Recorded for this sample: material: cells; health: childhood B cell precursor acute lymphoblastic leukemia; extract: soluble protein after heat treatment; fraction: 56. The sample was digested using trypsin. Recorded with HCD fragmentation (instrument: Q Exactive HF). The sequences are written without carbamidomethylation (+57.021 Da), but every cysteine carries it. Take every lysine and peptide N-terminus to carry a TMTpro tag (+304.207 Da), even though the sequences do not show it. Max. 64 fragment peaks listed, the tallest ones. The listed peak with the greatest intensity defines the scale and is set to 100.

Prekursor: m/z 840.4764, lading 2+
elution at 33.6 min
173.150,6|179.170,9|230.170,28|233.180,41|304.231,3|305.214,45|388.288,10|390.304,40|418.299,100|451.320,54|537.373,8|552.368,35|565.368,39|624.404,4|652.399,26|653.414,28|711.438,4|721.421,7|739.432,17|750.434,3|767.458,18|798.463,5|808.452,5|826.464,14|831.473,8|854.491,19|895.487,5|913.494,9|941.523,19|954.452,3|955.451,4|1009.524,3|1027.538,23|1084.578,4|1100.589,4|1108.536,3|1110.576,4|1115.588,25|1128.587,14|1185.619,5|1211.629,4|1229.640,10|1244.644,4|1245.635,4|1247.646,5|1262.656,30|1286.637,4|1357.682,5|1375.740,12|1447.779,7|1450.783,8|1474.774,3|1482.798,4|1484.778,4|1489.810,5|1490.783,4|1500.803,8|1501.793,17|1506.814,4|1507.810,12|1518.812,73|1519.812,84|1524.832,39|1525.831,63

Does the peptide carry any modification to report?
No modifications to list.

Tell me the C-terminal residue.
Lysine (K)

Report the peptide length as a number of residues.
Residue count: 10.

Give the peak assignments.
- y1, 451.320
- y2, 552.368
- y3, 653.414
- y4, 767.458
- y5, 854.491
- y6, 941.523
- y8, 1115.588
- y9, 1262.656
- b1, 418.299
- b2, 565.368
- b3, 652.399
- b4, 739.432
- b5, 826.464
- b6, 913.494
- b7, 1027.538
- b8, 1128.587
- b9, 1229.640
- y4-17, 750.434
- y9-18, 1244.644
- y9-17, 1245.635
- b4-18, 721.421
- b5-18, 808.452
- b6-18, 895.487
- b7-18, 1009.524
- b8-18, 1110.576
- b9-18, 1211.629
- a1, 390.304
- a2, 537.373
- a3, 624.404
- a4, 711.438
- a5, 798.463
- a8, 1100.589
- p-18^2, 831.473
- tag ion, 305.214

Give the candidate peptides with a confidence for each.
LFSSSSNTTK 99%

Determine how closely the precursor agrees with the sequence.
The calculated m/z equals 840.4766; accordingly, the error equals -0.3 ppm.